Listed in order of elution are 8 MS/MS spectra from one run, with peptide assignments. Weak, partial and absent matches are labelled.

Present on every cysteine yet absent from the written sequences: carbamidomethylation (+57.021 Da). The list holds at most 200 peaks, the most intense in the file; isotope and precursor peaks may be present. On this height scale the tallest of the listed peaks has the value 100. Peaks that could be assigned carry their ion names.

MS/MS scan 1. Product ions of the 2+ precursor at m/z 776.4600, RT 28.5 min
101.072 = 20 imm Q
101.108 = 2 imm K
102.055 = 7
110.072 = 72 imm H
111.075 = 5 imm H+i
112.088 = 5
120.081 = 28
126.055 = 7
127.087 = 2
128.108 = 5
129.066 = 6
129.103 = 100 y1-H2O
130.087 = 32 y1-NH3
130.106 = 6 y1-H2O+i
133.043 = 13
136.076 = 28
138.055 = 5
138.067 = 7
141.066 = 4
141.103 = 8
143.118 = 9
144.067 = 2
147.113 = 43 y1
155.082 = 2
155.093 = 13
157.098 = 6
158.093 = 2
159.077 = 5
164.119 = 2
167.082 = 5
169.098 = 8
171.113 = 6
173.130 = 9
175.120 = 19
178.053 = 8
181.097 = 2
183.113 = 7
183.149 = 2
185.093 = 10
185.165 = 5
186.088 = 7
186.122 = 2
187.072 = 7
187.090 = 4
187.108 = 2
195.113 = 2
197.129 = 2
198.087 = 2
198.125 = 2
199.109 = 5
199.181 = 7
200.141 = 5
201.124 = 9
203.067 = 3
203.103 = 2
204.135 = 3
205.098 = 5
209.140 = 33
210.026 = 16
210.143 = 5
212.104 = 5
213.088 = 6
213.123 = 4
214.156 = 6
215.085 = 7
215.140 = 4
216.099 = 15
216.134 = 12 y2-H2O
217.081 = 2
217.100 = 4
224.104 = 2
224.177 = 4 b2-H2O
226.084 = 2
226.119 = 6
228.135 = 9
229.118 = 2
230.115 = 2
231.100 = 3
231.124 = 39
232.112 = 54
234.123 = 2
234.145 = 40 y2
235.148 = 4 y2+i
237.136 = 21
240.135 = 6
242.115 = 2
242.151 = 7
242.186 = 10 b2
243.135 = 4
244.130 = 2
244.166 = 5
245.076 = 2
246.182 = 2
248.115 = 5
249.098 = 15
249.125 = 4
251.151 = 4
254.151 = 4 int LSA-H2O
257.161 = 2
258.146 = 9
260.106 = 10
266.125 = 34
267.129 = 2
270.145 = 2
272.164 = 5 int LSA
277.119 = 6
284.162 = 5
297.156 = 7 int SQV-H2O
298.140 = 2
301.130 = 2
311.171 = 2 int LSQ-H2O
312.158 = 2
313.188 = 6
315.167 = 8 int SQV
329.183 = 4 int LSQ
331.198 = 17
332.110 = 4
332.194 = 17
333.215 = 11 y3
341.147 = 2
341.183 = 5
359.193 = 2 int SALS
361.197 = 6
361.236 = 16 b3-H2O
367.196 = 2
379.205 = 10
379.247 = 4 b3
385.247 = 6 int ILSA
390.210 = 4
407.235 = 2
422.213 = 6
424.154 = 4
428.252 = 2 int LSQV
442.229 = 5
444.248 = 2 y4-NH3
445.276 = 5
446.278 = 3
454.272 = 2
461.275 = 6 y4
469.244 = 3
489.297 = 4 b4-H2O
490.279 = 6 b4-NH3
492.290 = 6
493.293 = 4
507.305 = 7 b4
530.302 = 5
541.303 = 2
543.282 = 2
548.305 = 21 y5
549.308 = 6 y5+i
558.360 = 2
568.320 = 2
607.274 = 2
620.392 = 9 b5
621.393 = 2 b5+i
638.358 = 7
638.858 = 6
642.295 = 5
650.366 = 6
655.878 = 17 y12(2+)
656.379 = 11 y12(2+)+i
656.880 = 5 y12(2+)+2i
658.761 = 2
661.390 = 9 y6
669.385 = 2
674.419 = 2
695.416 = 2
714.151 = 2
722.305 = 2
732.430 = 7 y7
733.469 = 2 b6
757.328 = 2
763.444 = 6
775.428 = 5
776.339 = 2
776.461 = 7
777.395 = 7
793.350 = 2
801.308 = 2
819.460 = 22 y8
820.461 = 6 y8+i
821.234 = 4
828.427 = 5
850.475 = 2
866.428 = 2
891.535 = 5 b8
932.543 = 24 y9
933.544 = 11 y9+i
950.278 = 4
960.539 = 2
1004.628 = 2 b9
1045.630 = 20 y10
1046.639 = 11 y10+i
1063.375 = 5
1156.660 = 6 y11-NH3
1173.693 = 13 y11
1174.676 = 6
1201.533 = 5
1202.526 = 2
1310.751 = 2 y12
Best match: LKHQILSALSQVSK (0.90)
Modified residues: none; Molecular formula: C69H122N20O20; Cleavages seen: 12 of 13; Taxon: Homo sapiens; Neutral mass: 1550.905 Da

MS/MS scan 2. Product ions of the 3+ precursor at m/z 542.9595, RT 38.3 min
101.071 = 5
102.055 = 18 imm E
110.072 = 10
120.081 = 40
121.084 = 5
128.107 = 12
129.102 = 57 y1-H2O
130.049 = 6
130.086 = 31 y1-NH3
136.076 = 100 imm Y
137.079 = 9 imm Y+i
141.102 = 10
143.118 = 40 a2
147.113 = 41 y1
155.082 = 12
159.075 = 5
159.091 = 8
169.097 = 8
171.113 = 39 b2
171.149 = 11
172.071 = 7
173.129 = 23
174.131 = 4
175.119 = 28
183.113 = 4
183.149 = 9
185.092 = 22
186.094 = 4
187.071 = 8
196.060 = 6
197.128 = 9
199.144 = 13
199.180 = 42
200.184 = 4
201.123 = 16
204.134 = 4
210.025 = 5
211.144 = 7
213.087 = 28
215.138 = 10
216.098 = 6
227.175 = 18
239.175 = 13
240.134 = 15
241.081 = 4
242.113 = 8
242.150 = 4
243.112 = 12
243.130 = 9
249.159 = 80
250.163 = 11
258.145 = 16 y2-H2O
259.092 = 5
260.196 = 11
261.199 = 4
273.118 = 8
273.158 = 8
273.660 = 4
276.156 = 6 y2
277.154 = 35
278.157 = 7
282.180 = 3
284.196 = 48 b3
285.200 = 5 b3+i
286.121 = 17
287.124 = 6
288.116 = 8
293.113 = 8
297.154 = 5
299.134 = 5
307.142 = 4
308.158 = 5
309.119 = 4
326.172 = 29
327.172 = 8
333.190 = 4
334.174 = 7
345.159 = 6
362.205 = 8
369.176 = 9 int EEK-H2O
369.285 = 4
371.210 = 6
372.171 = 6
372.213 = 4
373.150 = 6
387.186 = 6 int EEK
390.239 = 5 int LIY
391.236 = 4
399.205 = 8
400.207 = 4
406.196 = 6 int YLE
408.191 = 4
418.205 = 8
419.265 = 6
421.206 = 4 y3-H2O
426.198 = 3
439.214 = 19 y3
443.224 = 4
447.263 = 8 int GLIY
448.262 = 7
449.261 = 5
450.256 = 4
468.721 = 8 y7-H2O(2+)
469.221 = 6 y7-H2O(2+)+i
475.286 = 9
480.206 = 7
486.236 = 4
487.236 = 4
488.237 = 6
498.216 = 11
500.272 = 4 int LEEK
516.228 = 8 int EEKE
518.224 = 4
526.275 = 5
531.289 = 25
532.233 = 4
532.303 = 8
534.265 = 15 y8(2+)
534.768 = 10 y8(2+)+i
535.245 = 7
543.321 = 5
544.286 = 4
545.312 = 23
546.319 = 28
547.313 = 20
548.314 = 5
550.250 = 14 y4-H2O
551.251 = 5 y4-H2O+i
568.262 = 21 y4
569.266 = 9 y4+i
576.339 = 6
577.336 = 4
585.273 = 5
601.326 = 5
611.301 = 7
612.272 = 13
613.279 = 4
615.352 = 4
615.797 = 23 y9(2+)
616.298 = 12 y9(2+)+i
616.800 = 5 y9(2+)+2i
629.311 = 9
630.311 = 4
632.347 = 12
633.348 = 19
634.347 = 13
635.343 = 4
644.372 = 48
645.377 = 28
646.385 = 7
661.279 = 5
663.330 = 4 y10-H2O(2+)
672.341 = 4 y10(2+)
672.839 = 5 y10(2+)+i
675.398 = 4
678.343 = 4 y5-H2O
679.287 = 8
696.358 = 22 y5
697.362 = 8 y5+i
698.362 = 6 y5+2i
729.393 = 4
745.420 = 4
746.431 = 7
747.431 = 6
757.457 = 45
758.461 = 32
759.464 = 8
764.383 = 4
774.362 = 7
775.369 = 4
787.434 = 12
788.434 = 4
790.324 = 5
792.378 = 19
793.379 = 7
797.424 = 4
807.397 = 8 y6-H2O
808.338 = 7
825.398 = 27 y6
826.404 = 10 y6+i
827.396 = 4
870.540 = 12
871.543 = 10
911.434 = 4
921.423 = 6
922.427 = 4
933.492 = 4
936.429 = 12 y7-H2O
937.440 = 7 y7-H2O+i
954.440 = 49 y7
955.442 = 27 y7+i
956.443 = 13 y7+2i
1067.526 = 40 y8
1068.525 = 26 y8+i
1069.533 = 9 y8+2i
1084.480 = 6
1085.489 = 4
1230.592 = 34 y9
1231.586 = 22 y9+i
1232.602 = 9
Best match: LGLIYLEEKEYEK (0.99)
Modified residues: none; Molecular formula: C76H119N15O24; Cleavages seen: 11 of 12; Taxon: Homo sapiens; Neutral mass: 1625.857 Da

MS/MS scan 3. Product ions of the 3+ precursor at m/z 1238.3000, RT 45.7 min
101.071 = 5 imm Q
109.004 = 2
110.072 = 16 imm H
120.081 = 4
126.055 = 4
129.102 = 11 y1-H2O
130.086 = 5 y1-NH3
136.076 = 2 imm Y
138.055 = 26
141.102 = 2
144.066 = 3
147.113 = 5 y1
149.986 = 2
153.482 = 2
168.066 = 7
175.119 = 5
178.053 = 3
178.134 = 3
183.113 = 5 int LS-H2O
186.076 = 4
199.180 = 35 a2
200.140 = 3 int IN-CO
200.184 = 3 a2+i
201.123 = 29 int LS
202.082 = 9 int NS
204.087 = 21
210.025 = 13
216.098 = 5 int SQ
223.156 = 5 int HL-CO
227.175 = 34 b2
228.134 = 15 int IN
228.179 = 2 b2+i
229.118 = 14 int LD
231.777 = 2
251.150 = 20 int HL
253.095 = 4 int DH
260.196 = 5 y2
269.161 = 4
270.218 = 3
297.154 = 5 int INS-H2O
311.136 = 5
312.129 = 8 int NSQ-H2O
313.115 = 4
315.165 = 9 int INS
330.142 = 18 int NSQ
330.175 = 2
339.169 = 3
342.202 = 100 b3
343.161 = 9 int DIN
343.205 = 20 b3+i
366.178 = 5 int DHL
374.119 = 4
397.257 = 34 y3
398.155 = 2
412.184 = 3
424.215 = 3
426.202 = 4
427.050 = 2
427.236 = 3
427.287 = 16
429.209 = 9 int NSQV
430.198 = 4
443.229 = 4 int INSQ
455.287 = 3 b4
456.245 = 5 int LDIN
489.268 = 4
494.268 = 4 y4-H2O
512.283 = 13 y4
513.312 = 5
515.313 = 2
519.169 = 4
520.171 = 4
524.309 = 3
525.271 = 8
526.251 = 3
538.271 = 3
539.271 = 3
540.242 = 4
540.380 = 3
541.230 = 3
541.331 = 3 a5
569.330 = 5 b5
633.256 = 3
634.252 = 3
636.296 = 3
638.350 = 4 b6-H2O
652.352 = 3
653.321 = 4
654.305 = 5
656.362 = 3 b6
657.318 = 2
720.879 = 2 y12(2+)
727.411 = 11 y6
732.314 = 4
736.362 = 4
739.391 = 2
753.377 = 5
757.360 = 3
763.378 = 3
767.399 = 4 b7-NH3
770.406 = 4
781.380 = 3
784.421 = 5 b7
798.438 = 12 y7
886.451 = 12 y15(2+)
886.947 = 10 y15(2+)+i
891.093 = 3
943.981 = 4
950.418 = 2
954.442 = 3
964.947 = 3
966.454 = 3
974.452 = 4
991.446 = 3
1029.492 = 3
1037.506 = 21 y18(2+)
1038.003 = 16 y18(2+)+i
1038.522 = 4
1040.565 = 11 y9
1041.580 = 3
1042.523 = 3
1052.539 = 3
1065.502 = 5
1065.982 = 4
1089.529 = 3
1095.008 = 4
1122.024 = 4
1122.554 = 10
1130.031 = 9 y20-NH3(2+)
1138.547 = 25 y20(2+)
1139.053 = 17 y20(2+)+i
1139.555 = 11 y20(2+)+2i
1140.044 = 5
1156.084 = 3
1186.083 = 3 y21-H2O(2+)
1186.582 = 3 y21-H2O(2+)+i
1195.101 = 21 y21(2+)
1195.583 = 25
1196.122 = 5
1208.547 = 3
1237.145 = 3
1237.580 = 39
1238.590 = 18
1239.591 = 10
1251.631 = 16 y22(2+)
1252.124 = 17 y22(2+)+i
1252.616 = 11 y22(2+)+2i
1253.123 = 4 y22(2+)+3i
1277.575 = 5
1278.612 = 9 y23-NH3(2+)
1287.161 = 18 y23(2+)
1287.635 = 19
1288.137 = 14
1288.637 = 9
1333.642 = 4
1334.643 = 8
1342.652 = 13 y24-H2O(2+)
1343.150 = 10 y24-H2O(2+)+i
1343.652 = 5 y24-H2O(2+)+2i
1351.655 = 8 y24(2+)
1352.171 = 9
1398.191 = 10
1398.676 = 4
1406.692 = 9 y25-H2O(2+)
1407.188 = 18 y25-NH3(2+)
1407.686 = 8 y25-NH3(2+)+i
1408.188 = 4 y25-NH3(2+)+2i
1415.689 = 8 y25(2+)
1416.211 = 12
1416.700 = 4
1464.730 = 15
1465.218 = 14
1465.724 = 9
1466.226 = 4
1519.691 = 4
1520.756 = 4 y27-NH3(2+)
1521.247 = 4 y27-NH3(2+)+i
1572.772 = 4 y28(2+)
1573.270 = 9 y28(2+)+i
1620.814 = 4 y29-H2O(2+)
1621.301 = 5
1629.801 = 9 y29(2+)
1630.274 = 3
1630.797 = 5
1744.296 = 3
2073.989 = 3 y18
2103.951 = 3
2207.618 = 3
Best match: ILDINSQVQQ[+0.9840]ALLSDTSNPAYREDIEASKDHLK (0.65) / ILDINSQVQQALLSDTSNPAYREDIEASKDHLK isolated at M+1 (0.15) / ILDINSQVQ[+0.9840]QALLSDTSNPAYREDIEASKDHLK (0.10)
Taxon: Homo sapiens; Neutral mass: 3711.878 Da

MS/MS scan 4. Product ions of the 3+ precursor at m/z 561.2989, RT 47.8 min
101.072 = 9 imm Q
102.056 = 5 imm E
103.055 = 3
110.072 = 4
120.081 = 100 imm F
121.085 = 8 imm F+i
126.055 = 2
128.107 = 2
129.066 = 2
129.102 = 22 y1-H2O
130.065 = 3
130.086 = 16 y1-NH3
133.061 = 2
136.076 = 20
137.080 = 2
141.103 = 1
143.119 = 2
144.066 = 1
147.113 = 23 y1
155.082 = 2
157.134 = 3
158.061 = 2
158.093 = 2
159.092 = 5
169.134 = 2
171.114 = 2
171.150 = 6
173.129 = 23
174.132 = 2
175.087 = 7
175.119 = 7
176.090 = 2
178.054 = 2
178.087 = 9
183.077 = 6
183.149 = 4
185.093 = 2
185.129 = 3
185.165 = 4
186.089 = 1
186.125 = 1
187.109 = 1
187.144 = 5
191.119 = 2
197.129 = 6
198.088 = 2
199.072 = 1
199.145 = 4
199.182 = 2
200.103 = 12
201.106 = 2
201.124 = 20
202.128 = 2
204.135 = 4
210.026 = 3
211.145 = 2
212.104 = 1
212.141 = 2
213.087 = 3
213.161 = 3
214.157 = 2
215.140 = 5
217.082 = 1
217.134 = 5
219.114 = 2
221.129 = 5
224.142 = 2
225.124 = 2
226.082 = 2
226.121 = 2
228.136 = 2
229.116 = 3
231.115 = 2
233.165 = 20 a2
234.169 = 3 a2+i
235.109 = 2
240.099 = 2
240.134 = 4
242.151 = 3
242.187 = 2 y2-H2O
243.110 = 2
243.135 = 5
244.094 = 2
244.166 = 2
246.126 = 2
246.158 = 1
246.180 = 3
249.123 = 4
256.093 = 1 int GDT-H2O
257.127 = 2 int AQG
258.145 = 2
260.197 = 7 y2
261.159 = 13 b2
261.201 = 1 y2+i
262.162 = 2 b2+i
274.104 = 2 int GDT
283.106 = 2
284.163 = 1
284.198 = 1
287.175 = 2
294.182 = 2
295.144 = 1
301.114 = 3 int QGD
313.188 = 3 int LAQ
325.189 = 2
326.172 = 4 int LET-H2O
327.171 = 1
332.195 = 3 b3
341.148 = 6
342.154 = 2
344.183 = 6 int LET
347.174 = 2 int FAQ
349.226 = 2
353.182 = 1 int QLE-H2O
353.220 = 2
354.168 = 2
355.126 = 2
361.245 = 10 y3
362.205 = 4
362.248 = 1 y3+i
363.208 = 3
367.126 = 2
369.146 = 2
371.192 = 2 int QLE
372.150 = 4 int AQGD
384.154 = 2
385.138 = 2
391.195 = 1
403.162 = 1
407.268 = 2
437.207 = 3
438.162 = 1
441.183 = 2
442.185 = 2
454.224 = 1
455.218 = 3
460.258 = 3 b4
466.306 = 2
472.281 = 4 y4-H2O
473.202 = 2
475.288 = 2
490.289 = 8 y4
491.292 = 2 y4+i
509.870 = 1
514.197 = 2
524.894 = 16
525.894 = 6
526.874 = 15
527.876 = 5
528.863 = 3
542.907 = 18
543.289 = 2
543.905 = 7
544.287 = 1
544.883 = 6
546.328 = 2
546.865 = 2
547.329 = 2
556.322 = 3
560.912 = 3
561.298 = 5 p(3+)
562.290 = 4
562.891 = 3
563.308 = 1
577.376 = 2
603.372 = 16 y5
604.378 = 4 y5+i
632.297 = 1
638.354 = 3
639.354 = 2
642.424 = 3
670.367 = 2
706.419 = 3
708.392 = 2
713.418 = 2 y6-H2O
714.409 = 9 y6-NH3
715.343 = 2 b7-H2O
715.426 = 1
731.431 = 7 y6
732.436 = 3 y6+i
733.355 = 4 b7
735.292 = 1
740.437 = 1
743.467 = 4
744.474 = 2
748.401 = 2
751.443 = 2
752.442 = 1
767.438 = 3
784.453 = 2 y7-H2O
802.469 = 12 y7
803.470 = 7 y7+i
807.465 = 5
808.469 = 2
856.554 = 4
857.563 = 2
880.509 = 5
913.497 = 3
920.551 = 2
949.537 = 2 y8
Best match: FLAQGDTFAQLETLK (0.99)
Modified residues: none; Molecular formula: C77H120N18O24; Cleavages seen: 11 of 14; Taxon: Homo sapiens; Neutral mass: 1680.875 Da

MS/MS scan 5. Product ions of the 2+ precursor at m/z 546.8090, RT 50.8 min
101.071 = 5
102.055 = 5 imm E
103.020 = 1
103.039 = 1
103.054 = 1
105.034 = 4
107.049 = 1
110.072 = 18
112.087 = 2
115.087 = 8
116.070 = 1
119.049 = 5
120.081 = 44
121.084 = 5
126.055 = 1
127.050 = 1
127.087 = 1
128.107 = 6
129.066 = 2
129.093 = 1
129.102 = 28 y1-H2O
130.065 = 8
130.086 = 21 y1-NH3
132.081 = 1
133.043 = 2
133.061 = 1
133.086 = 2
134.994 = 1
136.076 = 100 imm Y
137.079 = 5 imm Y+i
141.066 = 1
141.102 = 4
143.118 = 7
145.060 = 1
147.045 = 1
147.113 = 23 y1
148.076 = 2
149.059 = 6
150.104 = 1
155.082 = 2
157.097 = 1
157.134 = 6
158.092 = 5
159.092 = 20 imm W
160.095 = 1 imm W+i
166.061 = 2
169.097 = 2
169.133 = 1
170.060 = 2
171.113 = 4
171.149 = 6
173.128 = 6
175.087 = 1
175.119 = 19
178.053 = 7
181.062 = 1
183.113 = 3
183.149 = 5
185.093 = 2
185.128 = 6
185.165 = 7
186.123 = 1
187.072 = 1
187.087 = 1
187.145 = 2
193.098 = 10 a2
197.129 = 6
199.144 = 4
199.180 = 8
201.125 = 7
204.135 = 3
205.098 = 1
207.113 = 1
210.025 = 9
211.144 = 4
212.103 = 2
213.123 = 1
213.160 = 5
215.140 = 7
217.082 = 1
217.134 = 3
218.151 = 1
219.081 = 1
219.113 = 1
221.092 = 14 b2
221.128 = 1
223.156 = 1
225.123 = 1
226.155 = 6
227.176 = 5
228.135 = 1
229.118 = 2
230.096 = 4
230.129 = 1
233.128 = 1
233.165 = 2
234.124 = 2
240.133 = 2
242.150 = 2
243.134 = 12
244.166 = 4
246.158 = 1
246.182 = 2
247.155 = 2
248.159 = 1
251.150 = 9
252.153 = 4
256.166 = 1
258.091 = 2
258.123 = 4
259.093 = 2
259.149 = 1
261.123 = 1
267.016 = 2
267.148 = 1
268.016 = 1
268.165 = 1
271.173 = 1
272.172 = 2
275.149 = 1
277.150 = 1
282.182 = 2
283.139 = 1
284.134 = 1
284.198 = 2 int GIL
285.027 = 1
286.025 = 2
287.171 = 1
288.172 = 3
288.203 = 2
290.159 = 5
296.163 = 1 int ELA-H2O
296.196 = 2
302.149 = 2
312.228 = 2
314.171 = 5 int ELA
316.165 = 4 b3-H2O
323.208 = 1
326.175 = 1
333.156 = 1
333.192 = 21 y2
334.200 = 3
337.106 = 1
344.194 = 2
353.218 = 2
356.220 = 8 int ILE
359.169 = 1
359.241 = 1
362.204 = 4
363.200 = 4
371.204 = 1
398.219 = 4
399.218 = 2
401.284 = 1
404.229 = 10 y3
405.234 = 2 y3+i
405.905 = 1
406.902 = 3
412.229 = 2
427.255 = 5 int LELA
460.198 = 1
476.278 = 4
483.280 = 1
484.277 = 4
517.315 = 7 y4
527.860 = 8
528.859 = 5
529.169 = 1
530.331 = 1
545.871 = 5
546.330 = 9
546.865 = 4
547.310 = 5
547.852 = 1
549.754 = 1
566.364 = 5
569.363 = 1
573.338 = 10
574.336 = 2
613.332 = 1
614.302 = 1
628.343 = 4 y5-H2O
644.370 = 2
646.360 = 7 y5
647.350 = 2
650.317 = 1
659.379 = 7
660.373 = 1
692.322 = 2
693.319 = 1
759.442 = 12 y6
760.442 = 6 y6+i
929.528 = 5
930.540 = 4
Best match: YGILELAWK (0.99)
Modified residues: none; Molecular formula: C54H81N11O13; Cleavages seen: 7 of 8; Taxon: Homo sapiens; Neutral mass: 1091.603 Da

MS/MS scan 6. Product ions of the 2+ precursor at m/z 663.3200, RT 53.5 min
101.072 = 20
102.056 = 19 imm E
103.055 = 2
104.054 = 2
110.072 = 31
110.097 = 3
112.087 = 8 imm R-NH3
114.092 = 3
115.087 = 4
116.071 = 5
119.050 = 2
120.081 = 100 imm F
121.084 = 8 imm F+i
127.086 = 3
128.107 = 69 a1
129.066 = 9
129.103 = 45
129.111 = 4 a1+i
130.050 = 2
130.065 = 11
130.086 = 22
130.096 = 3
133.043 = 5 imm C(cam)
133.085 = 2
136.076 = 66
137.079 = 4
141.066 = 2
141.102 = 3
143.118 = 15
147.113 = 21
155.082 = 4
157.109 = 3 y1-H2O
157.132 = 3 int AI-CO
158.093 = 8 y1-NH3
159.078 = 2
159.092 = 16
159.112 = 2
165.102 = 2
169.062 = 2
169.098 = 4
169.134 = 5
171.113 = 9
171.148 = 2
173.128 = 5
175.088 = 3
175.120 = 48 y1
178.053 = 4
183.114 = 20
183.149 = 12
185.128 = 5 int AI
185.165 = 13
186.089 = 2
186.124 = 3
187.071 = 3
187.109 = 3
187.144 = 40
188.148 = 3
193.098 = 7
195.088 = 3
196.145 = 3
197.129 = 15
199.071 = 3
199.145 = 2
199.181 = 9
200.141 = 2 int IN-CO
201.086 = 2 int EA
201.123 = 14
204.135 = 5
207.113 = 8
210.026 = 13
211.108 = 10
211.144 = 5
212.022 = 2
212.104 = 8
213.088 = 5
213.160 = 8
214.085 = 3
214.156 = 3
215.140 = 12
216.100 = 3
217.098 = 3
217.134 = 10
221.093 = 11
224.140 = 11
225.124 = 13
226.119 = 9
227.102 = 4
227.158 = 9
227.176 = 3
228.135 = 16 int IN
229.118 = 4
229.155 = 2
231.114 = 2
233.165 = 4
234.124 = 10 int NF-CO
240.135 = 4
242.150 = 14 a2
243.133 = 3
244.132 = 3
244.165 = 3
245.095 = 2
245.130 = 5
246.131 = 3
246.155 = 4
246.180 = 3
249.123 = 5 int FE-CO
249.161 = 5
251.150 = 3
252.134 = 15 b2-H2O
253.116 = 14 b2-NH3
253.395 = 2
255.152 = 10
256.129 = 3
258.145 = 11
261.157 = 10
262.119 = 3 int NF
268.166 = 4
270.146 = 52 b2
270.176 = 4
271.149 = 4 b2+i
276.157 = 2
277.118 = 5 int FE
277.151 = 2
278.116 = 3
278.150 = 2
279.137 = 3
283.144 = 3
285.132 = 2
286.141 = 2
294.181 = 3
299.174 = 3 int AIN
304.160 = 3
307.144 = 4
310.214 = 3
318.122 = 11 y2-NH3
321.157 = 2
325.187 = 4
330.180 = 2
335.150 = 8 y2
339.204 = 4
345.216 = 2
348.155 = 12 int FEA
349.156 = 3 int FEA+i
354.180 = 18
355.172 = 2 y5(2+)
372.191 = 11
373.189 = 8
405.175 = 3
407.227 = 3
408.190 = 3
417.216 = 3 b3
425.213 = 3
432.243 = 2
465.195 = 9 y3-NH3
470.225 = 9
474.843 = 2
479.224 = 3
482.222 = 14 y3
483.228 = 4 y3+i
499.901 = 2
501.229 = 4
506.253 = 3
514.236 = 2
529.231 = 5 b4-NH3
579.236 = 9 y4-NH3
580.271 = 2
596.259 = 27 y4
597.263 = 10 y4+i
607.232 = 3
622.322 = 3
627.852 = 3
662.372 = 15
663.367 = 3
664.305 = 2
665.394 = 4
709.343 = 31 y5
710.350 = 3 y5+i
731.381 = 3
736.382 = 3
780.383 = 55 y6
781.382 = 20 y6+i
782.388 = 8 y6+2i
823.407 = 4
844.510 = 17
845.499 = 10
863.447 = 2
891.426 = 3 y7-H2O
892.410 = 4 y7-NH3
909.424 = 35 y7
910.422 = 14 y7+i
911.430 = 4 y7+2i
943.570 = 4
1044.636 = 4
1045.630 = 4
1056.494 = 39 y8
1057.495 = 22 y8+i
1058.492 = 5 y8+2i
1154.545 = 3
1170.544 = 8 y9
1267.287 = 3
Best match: [+42.0106]-LNFEAINFCR (0.99)
Modified residues: acetylation on the N-terminus; Molecular formula: C59H88N16O17S; Cleavages seen: 9 of 9; Taxon: Homo sapiens; Neutral mass: 1324.625 Da

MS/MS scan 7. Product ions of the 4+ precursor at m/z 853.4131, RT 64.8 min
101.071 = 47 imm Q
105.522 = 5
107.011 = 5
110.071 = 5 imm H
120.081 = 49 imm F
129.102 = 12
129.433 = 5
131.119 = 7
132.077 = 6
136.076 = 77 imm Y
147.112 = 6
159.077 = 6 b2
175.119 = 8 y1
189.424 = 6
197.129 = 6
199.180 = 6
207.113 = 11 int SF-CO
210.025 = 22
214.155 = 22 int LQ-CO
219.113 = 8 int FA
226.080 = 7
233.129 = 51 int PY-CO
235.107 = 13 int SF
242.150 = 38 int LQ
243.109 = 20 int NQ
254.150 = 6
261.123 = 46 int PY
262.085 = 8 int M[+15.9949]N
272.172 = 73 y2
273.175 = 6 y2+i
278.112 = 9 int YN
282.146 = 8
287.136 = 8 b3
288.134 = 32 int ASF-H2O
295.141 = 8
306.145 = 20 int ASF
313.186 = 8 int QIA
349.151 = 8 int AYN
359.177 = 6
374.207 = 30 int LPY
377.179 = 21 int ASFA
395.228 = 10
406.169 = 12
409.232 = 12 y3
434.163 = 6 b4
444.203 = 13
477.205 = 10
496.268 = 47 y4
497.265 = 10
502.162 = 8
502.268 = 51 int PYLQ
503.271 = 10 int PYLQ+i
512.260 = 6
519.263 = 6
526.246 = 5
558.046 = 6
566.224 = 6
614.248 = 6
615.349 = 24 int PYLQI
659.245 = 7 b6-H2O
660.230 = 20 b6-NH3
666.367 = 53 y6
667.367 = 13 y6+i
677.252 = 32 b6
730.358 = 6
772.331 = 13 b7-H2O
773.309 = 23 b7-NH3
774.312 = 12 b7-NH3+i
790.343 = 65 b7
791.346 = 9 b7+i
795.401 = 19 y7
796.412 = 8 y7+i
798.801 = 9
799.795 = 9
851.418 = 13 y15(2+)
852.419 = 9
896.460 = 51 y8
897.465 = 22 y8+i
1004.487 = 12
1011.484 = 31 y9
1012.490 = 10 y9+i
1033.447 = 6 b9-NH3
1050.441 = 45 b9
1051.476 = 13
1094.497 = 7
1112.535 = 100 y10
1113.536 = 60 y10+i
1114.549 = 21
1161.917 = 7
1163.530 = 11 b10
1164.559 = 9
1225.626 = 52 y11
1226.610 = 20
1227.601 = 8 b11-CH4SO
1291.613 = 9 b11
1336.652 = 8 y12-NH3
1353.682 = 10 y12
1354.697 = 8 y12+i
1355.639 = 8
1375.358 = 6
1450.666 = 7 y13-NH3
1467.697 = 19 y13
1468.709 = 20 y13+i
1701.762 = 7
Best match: SAQM[+15.9949]NELPYLQIASFAYNQITDTEGISHPR (0.99)
Modified residues: oxidation on M4; Molecular formula: C149H228N40O50S; Cleavages seen: 21 of 29; Taxon: Homo sapiens; Neutral mass: 3409.623 Da

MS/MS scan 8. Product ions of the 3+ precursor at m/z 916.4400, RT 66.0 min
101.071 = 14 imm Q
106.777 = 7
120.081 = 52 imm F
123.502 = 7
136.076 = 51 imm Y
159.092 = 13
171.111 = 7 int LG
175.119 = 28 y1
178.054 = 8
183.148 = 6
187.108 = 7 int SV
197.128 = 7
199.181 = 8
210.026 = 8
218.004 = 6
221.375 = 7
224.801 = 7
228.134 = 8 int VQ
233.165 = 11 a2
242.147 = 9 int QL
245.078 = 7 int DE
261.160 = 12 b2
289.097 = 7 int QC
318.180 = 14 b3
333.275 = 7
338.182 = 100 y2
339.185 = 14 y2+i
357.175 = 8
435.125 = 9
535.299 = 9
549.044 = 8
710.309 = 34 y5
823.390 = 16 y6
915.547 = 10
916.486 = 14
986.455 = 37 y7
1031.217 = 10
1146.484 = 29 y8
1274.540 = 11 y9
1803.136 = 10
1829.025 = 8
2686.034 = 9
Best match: FLGLDEEQSVQLLQCYLQEDYR isolated at M+1 (0.90)
Modified residues: only the fixed ones; Molecular formula: C121H184N30O41S; Cleavages seen: 9 of 21; Taxon: Homo sapiens; Neutral mass: 2746.298 Da (M+1 peak)

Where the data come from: This one is from Homo sapiens. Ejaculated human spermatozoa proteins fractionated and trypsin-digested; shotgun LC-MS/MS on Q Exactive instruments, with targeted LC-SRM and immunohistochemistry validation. The sample: material: ejaculated spermatozoa. The peptides come from proteins digested with trypsin. Fragmentation was carried out by HCD.